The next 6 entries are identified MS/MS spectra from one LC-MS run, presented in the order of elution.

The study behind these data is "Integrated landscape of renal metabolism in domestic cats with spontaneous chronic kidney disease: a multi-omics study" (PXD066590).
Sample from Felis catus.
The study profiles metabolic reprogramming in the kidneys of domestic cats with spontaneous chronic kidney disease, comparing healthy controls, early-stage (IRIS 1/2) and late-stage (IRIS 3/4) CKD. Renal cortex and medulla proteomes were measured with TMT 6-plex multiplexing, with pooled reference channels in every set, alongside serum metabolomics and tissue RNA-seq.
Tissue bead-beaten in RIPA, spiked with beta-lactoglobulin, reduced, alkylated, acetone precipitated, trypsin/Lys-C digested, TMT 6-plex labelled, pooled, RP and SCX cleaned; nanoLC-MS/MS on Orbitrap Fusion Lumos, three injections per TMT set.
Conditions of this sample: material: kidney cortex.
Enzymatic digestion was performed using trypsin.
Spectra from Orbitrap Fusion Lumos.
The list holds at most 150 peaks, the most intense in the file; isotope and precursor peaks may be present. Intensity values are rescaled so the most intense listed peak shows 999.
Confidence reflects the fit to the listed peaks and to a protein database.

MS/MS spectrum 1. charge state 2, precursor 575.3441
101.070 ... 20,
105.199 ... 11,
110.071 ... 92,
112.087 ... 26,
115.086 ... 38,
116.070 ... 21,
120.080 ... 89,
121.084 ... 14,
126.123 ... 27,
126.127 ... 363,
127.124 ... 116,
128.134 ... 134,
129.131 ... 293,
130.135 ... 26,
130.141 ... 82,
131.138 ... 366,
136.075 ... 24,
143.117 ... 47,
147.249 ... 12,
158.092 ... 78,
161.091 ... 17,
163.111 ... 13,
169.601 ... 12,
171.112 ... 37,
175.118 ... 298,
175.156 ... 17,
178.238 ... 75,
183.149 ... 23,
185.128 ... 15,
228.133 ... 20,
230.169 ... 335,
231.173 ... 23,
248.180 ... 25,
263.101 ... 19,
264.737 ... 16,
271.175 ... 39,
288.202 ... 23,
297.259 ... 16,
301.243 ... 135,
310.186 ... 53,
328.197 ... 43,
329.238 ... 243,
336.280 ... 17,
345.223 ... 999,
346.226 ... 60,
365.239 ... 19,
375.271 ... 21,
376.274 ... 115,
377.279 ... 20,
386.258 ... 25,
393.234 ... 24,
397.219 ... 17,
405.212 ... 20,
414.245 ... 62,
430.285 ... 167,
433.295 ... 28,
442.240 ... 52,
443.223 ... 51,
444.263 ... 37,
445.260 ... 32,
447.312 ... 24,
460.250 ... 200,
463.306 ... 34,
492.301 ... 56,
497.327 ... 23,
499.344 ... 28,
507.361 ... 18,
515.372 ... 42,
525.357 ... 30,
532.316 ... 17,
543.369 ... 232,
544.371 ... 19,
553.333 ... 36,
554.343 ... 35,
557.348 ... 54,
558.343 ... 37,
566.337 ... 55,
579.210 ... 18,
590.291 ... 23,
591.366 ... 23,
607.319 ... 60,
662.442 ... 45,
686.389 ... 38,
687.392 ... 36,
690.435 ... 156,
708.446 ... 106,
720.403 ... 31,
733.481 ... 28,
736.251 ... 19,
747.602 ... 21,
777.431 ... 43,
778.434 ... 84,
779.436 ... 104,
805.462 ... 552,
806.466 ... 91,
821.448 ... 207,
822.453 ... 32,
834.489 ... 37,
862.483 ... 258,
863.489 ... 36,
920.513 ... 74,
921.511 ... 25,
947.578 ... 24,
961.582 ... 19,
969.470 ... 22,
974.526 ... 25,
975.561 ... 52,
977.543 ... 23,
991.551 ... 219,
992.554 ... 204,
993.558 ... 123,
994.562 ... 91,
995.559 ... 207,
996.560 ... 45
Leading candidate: [+229.1629]-VTIFN[+0.9840]GIR (confident, 99%)
Formula: C50[13C]4H89N12[15N]O14; Monoisotopic mass: 1148.6756 Da; Precursor mass error: -1.7 ppm; Neutral mass: 1148.674 Da
What each peak is:
- y3, 345.223
- b5, 805.462
- reporter, 131.138
- reporter, 126.127
- whole tag, 230.169
- y1, 175.118
- reporter, 129.131
- b6, 862.483
- b1, 329.238
- b3, 543.369
- y7, 821.448
- y4, 460.250
- b2, 430.285
- b4, 690.435
- a1, 301.243
- reporter, 128.134
- reporter, 127.124
- b5 isotope, 806.466
- F immonium, 120.080
- reporter, 130.141
- y1-NH3, 158.092
- y3 isotope, 346.226
- y5, 607.319
- precursor-H2O^2, 566.337
- b7, 975.561
- y4-H2O, 442.240
- y4-NH3, 443.223
- internal GI-CO, 143.117
- a4, 662.442
- y3-NH3, 328.197
- a3, 515.372
- y2-NH3, 271.175
- internal GI, 171.112
- a6, 834.489
- b6 isotope, 863.489
- y7 isotope, 822.453
- y6, 720.403
- b3-H2O, 525.357
- reporter, 126.123
- R-NH3 immonium, 112.087
- reporter, 130.135
- a7, 947.578
- y5-NH3, 590.291
- whole tag isotope, 231.173
- y2, 288.202
- internal FN[+0.9840], 263.101
- b3 isotope, 544.371
- F immonium isotope, 121.084

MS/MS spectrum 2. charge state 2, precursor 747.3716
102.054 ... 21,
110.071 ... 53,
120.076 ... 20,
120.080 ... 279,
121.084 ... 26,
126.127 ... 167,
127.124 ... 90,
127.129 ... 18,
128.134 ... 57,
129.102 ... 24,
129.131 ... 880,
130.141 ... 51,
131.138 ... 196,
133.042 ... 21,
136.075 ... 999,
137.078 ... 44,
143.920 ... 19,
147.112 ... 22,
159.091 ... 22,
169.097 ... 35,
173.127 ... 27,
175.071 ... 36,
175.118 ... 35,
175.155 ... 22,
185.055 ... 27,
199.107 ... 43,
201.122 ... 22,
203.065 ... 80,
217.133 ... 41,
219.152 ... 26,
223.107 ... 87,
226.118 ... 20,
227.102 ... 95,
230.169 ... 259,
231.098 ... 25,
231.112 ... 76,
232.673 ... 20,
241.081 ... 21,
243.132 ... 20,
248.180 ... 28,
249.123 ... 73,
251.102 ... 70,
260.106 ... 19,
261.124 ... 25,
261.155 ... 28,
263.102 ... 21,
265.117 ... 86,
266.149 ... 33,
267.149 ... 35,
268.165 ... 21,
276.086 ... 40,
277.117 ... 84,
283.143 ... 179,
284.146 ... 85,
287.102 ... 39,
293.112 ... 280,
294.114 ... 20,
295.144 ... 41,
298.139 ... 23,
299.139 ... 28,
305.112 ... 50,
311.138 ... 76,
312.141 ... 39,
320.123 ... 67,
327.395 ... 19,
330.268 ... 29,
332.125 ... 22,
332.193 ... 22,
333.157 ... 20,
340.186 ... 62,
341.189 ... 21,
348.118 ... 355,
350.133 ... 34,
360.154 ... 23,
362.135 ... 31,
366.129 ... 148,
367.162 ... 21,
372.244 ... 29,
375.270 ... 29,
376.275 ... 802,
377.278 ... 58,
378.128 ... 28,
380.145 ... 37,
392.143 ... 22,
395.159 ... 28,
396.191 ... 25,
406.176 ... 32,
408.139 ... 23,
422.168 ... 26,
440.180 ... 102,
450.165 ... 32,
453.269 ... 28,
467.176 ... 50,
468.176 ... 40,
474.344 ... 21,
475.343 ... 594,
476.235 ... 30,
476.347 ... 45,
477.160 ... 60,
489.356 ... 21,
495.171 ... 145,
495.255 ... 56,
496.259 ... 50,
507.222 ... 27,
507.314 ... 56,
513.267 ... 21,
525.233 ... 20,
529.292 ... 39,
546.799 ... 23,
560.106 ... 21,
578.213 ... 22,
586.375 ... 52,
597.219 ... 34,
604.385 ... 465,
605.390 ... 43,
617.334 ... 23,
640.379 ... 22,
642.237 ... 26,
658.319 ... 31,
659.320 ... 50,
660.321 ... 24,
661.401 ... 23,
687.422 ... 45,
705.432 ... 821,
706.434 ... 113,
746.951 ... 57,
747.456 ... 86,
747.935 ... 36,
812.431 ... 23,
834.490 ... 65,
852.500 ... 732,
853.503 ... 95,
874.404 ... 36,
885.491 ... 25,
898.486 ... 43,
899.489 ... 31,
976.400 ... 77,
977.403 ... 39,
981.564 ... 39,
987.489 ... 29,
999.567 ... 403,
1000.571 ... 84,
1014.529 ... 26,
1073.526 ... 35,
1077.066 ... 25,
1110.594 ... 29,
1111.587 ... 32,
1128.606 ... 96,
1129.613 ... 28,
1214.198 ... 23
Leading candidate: DSYEFFTEVK[+229.1629] (confident, 99%)
Formula: C67[13C]4H101N12[15N]O22; Monoisotopic mass: 1492.7289 Da; Precursor mass error: -0.1 ppm; Neutral mass: 1492.729 Da
What each peak is:
- Y immonium, 136.075
- reporter, 129.131
- y4, 705.432
- y1, 376.275
- y5, 852.500
- y2, 475.343
- y3, 604.385
- y6, 999.567
- b3-H2O, 348.118
- internal YE, 293.112
- F immonium, 120.080
- whole tag, 230.169
- reporter, 131.138
- reporter, 126.127
- b3, 366.129
- b4, 495.171
- y4 isotope, 706.434
- internal YEF, 440.180
- y7, 1128.606
- y5 isotope, 853.503
- reporter, 127.124
- internal SY-CO, 223.107
- internal YE-CO, 265.117
- y6 isotope, 1000.571
- internal EF, 277.117
- b2, 203.065
- internal FT-H2O, 231.112
- internal FT, 249.123
- internal SY, 251.102
- y5-H2O, 834.490
- b4-H2O, 477.160
- y1 isotope, 377.278
- reporter, 128.134
- y3-H2O, 586.375
- reporter, 130.141
- a4, 467.176
- y2 isotope, 476.347
- y4-H2O, 687.422
- Y immonium isotope, 137.078
- y3 isotope, 605.390
- internal FF, 295.144
- y6-H2O, 981.564
- internal SYE, 380.145
- a2, 175.071
- internal FF-CO, 267.149
- y7-NH3, 1111.587
- internal SYE-H2O, 362.135
- y7-H2O, 1110.594
- y7 isotope, 1129.613
- b2-H2O, 185.055
- b5, 642.237
- internal YEF-H2O, 422.168
- F immonium isotope, 121.084
- internal TE, 231.098
- internal FFT, 396.191
- E immonium, 102.054
- internal EFFT, 525.233
- internal YE isotope, 294.114
- reporter, 127.129

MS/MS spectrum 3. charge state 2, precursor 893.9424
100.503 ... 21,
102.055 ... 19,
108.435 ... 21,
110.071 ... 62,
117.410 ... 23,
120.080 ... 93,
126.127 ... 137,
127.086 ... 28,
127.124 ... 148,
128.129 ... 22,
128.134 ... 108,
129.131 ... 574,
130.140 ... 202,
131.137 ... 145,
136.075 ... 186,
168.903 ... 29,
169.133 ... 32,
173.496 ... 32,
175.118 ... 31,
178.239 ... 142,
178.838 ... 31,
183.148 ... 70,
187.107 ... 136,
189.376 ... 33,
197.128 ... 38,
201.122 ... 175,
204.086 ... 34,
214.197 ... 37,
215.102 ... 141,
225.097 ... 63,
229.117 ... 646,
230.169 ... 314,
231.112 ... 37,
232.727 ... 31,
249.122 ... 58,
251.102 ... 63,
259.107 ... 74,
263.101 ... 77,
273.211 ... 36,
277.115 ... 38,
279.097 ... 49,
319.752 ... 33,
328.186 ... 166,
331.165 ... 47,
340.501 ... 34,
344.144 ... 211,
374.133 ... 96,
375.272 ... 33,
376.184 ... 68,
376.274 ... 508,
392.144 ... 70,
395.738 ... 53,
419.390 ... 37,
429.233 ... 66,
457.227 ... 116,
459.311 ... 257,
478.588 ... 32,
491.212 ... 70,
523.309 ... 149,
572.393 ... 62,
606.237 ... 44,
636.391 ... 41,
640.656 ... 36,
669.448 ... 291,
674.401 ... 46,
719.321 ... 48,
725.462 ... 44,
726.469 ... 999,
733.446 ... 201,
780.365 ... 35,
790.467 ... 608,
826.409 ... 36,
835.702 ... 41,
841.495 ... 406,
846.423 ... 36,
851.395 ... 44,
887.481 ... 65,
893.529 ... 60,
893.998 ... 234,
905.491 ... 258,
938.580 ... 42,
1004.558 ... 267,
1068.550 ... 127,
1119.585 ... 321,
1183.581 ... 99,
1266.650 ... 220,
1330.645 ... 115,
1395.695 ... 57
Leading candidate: IDVEFDYDGPLM[+15.9949]K[+229.1629] (confident, 99%)
Formula: C78[13C]4H124N15[15N]O26S; Monoisotopic mass: 1785.8698 Da; Precursor mass error: +0.3 ppm; Neutral mass: 1785.870 Da
What each peak is:
- y5-CH4SO, 726.469
- b2, 229.117
- y5, 790.467
- reporter, 129.131
- y1, 376.274
- y6-CH4SO, 841.495
- y8-CH4SO, 1119.585
- whole tag, 230.169
- y4-CH4SO, 669.448
- y7-CH4SO, 1004.558
- y6, 905.491
- y2-CH4SO, 459.311
- y9-CH4SO, 1266.650
- internal DVE, 344.144
- reporter, 130.140
- y4, 733.446
- Y immonium, 136.075
- a2, 201.122
- b3, 328.186
- y2, 523.309
- reporter, 127.124
- reporter, 131.137
- reporter, 126.127
- y7, 1068.550
- b4, 457.227
- y9, 1330.645
- reporter, 128.134
- y8, 1183.581
- internal EFD-H2O, 374.133
- F immonium, 120.080
- internal EFD, 392.144
- internal DVEF, 491.212
- internal VEF, 376.184
- a4, 429.233
- y6-H2O, 887.481
- y3-CH4SO, 572.393
- y10-CH4SO, 1395.695
- b6, 719.321
- y3, 636.391
- reporter, 128.129
- E immonium, 102.055

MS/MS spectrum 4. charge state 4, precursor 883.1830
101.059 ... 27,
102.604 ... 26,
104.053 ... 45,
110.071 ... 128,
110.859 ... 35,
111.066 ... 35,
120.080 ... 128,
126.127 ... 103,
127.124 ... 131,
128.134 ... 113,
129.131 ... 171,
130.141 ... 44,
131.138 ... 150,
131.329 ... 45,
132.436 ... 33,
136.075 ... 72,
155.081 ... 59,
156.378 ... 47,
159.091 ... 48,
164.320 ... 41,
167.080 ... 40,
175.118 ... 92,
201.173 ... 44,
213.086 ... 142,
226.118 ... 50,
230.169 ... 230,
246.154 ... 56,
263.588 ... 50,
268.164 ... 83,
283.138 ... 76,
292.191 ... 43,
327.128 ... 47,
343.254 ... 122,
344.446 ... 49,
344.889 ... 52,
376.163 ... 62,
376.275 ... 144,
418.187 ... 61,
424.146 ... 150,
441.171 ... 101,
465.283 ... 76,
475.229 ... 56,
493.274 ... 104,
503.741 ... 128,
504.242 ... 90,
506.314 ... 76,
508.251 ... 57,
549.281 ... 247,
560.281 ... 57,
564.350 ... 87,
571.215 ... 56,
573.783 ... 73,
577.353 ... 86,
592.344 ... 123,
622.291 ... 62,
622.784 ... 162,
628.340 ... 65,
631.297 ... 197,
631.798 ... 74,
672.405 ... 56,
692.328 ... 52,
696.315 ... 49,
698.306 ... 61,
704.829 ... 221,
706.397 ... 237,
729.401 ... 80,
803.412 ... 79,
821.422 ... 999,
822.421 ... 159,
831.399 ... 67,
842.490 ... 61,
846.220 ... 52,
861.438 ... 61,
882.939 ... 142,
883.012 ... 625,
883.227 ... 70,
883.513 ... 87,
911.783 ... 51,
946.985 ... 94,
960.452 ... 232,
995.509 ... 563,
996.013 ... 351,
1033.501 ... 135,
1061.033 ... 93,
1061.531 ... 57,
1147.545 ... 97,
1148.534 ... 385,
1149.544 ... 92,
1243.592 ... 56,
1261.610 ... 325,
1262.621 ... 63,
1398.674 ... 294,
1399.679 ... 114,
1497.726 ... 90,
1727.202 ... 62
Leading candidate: [+229.1629]-IYAEDPDNNFMPGAGPLVHLSTPQADLC[+57.0215]TR selected as M+1 (confident, 99%)
Formula: C151[13C]4H239N40[15N]O49S2; Monoisotopic mass: 3527.7016 Da; Neutral mass: 3528.703 Da (M+1 peak)
What each peak is:
- b5, 821.422
- y19^2, 995.509
- y10, 1148.534
- y19^2 isotope, 996.013
- y12, 1398.674
- y4, 549.281
- b4, 706.397
- y8, 960.452
- whole tag, 230.169
- reporter, 129.131
- b5 isotope, 822.421
- reporter, 131.138
- internal DP, 213.086
- b7, 1033.501
- reporter, 127.124
- F immonium, 120.080
- H immonium, 110.071
- b1, 343.254
- y12 isotope, 1399.679
- reporter, 128.134
- internal PGAGPL, 493.274
- reporter, 126.127
- internal PDNN, 441.171
- b8, 1147.545
- y18^2, 946.985
- y20^2, 1061.033
- y10 isotope, 1149.544
- y1, 175.118
- b3, 577.353
- internal GPL, 268.164
- b5-H2O, 803.412
- internal PGAG, 283.138
- b2, 506.314
- Y immonium, 136.075
- internal NNF, 376.163
- y3-H2O, 418.187
- internal PG, 155.081
- y20^2 isotope, 1061.531
- internal PQ, 226.118
- internal PDN, 327.128
- M immonium, 104.053
- reporter, 130.141

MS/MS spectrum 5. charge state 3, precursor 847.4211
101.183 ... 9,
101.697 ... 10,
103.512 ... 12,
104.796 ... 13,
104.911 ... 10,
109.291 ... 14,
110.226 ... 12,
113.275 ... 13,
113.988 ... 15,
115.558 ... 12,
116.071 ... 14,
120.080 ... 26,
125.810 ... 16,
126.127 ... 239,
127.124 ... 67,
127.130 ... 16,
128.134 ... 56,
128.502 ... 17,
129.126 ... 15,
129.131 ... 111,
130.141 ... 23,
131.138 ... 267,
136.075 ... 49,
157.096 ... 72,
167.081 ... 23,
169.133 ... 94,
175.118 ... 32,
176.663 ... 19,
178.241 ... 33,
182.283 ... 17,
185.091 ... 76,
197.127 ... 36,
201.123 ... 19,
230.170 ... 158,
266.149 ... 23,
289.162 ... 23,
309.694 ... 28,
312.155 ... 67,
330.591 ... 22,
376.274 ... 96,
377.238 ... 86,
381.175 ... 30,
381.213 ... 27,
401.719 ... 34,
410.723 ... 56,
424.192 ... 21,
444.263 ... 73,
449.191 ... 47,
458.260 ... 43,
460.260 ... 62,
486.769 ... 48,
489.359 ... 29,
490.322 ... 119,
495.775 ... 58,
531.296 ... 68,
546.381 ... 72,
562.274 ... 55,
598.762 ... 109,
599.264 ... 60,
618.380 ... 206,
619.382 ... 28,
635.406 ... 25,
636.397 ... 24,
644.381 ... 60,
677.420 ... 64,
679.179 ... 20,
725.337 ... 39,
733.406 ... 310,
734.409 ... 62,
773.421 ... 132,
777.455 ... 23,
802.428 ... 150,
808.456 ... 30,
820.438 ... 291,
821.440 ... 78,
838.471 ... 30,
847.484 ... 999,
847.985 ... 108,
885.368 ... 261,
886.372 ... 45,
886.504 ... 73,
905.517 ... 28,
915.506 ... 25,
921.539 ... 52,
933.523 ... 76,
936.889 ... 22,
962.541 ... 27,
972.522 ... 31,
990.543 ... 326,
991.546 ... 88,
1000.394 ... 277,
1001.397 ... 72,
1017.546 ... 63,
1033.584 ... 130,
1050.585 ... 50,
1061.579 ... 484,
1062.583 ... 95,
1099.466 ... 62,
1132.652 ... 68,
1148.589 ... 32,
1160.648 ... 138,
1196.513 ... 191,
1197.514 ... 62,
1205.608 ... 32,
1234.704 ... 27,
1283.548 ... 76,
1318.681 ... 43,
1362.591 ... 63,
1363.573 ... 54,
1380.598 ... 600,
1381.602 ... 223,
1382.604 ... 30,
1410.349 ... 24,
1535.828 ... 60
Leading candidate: [+229.1629]-FLQN[+0.9840]SLGAVPSPVDC[+57.0215]YLC[+57.0215]NR (confident, 99%)
Formula: C108[13C]4H175N28[15N]O34S2; Monoisotopic mass: 2539.2402 Da; Precursor mass error: +0.5 ppm; Neutral mass: 2539.241 Da
What each peak is:
- y11, 1380.598
- b8, 1061.579
- b7, 990.543
- b4, 733.406
- b5, 820.438
- y7, 1000.394
- reporter, 131.138
- y6, 885.368
- reporter, 126.127
- y11 isotope, 1381.602
- b3, 618.380
- y9, 1196.513
- whole tag, 230.170
- b5-H2O, 802.428
- b9, 1160.648
- a8, 1033.584
- b2, 490.322
- reporter, 129.131
- y9^2, 598.762
- b8 isotope, 1062.583
- internal VP-CO, 169.133
- b7 isotope, 991.546
- b1, 377.238
- b5 isotope, 821.440
- internal PS, 185.091
- b6, 933.523
- y10, 1283.548
- internal PS-CO, 157.096
- y7 isotope, 1001.397
- a9, 1132.652
- internal PVD, 312.155
- reporter, 127.124
- y11-H2O, 1362.591
- y9 isotope, 1197.514
- y8, 1099.466
- b4 isotope, 734.409
- y9^2 isotope, 599.264
- reporter, 128.134
- y4, 562.274
- y11-NH3, 1363.573
- Y immonium, 136.075
- y3, 449.191
- y6 isotope, 886.372
- y5, 725.337
- internal VP, 197.127
- y1, 175.118
- y11 2nd isotope, 1382.604
- b3 isotope, 619.382
- internal VPSP, 381.213
- F immonium, 120.080
- b6-H2O, 915.506
- internal PS-H2O, 167.081
- reporter, 130.141
- y2, 289.162
- internal SL, 201.123
- reporter, 127.130
- reporter, 129.126

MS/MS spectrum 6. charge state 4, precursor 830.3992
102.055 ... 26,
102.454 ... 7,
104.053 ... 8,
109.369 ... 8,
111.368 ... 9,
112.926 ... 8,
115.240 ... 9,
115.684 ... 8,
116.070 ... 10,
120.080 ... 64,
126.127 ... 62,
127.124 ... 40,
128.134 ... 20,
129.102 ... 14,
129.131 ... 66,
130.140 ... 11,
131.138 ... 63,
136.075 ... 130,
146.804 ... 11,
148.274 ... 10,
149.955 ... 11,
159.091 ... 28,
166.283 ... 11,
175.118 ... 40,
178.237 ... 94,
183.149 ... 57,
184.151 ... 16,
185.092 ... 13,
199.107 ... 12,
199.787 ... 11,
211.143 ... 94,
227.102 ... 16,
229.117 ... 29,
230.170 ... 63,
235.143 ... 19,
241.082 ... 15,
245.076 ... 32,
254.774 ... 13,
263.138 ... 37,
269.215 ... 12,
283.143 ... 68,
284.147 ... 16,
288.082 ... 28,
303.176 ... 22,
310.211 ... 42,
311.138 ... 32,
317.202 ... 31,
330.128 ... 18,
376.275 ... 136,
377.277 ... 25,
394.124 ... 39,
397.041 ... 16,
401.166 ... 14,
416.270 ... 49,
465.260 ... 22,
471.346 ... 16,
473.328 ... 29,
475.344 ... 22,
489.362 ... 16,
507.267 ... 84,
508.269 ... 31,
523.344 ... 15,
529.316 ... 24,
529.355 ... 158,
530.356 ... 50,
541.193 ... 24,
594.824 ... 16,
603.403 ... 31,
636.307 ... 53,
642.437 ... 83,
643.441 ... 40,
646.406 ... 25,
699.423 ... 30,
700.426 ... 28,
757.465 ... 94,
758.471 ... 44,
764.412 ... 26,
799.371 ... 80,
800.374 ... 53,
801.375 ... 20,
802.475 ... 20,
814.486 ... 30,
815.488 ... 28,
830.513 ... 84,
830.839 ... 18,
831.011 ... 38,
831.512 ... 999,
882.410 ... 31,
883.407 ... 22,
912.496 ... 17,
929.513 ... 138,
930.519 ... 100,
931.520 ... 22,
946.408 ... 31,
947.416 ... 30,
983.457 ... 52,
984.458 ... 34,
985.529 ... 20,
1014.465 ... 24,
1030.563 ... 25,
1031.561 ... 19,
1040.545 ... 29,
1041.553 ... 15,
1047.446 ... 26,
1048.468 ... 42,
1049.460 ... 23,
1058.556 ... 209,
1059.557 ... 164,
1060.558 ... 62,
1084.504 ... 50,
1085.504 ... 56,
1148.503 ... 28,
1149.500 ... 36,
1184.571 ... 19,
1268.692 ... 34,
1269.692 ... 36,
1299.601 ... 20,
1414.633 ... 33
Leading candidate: [+229.1629]-SVLLDGDEPLVYFYDDVTTM[+15.9949]YEGFQR selected as M+1 (confident, 99%)
Formula: C148[13C]4H222N31[15N]O49S; Monoisotopic mass: 3316.5689 Da; Neutral mass: 3317.568 Da (M+1 peak)
What each peak is:
- b8, 1058.556
- b8 isotope, 1059.557
- b3, 529.355
- b7, 929.513
- Y immonium, 136.075
- b7 isotope, 930.519
- b5, 757.465
- internal PL, 211.143
- y4, 507.267
- b4, 642.437
- y6, 799.371
- internal YF-CO, 283.143
- reporter, 129.131
- F immonium, 120.080
- whole tag, 230.170
- reporter, 131.138
- reporter, 126.127
- b8 2nd isotope, 1060.558
- internal PL-CO, 183.149
- y9-CH4SO isotope, 1085.504
- y6 isotope, 800.374
- y5, 636.307
- y8-CH4SO, 983.457
- b3 isotope, 530.356
- y9-CH4SO, 1084.504
- b2, 416.270
- b5 isotope, 758.471
- internal PLV, 310.211
- reporter, 127.124
- y1, 175.118
- b4 isotope, 643.441
- internal YDD, 394.124
- internal VY, 263.138
- b10 isotope, 1269.692
- y9 isotope, 1149.500
- y8-CH4SO isotope, 984.458
- b10, 1268.692
- internal DE, 245.076
- internal YF, 311.138
- b1, 317.202
- y7, 946.408
- y7-CH4SO, 882.410
- y4 isotope, 508.269
- y7 isotope, 947.416
- b6, 814.486
- internal LD, 229.117
- b8-H2O, 1040.545
- b6 isotope, 815.488
- y9, 1148.503
- internal DGD, 288.082
- E immonium, 102.055
- y8, 1047.446
- a8, 1030.563
- internal FYDD, 541.193
- b7 2nd isotope, 931.520
- y2, 303.176
- y7-CH4SO isotope, 883.407
- reporter, 128.134
- y6 2nd isotope, 801.375
- internal VY-CO, 235.143
- a8 isotope, 1031.561
- internal DDV, 330.128
- internal EP, 227.102
- internal YF-CO isotope, 284.147
- internal PL-CO isotope, 184.151
- b8-H2O isotope, 1041.553
- internal LDGD, 401.166
- internal EP-CO, 199.107
- reporter, 130.140
- M immonium, 104.053